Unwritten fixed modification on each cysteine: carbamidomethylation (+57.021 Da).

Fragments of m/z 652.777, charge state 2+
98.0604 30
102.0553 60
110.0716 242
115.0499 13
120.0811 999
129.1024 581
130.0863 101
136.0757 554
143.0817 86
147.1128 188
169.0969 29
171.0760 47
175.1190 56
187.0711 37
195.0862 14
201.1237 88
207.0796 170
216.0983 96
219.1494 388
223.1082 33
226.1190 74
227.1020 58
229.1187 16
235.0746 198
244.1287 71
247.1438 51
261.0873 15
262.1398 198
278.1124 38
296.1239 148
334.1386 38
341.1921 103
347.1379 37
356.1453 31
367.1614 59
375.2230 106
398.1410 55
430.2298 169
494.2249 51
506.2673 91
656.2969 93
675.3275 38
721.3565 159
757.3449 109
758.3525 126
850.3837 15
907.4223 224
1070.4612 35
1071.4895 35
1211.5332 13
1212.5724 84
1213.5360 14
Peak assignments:
147.1128	y1 +K
262.1398	y2 +D
375.2230	y3 +L
506.2673	y4 +M
721.3565	y6 +SQ
850.3837	y7 +E
907.4223	y8 +G
235.0746	b2 +M(ox)S
398.1410	b3 +Y
129.1024	y1-H2O
130.0863	y1-NH3
244.1287	y2-H2O
171.0760	b2-CH4SO
334.1386	b3-CH4SO
207.0796	a2
347.1379	SQM internal
102.0553	E immonium
136.0757	Y immonium
Peptide call: M(ox)SYGESQMLDK 99%
Molecular formula: C53H85N13O21S2; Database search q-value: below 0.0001; Residues the ladder does not order: M1-S2, S6-Q7

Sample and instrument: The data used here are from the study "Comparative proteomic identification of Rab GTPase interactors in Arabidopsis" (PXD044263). The sample derives from Arabidopsis thaliana. Sample conditions: strain: Col-0; material: roots; treatment: naphthyl acetic acid; dose: 5 µM; time: 3 days after treatment (17 days growth); medium: 0.3x Murashige and Skoog, 1% sucrose, liquid; extract: anti-GFP co-immunoprecipitation of crosslinked microsomes. The digestion used trypsin. Recorded on Q Exactive.